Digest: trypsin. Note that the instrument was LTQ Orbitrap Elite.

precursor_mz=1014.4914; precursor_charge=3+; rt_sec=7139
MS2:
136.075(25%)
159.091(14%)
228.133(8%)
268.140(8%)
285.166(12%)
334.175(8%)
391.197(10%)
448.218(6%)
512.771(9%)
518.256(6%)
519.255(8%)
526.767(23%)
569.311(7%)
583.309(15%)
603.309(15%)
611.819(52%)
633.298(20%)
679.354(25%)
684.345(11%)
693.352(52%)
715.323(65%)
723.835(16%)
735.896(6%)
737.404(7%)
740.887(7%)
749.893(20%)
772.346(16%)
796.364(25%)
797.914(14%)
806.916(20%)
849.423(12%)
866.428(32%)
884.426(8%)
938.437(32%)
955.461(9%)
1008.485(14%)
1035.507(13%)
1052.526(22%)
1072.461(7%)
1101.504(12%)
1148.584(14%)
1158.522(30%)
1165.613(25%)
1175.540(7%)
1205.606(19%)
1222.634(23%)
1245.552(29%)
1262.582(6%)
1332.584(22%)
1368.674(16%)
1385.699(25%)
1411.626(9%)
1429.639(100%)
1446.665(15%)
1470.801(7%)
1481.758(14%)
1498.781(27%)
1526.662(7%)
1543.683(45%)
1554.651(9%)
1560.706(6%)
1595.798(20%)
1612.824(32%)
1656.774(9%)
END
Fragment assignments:
  136.075 immonium Y
  159.091 immonium W
  268.140 b2-NH3
  285.166 b2
  518.256 b9-NH3^2
  519.255 internal NEKF
  526.767 b9^2
  583.309 b10^2
  603.309 b11-NH3^2
  611.819 b11^2
  737.404 b7
  849.423 b8-NH3
  1008.485 precursor-H2O^3
  1035.507 b9-NH3
  1052.526 b9
  1148.584 b10-NH3
  1165.613 b10
  1205.606 b11-NH3
  1222.634 b11
  1595.798 b14-H2O
Plausible peptides: {"QRPGQGLEWIGDIYPGSGSTNYNEKFK": "60%", "other": "40%"}
Precursor neutral mass: 3040.452 Da